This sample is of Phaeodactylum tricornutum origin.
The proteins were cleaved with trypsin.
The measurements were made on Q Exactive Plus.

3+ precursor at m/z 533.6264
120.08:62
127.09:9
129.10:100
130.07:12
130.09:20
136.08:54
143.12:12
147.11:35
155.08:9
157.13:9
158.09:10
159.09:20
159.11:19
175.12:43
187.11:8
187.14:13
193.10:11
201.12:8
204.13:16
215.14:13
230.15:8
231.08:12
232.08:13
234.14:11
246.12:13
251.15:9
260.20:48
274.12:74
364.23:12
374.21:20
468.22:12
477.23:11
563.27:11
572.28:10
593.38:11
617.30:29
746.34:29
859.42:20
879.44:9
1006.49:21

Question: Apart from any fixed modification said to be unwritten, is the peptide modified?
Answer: No modification to report.

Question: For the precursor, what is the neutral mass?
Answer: Evaluating 3 × (m/z − 1.00728) gives 1597.857 Da.

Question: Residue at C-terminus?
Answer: R = arginine.

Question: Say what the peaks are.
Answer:
mz,ion
175.12,y1 +R
374.21,y4 +AGA
617.30,y7 +GGE
746.34,y8 +E
859.42,y9 +L
1006.49,y10 +F
572.28,y11^2 +H
230.15,b2 +TK
593.38,b5 +LLH
158.09,y1-17
364.23,internal LLH
120.08,immonium F

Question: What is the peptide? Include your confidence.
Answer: TKLLHFLEGGEAGAR [0.99]

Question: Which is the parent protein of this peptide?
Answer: 60S ribosomal protein L7 (PTTT1_LOCUS23247, A0A8J9T5X0), residues 213 to 227.

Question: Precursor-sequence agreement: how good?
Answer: The m/z calculates to 533.6265, so the error is -0.2 ppm.

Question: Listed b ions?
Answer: b2 and b5.

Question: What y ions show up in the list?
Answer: y1, y4, y7, y8, y9, y10 and y11.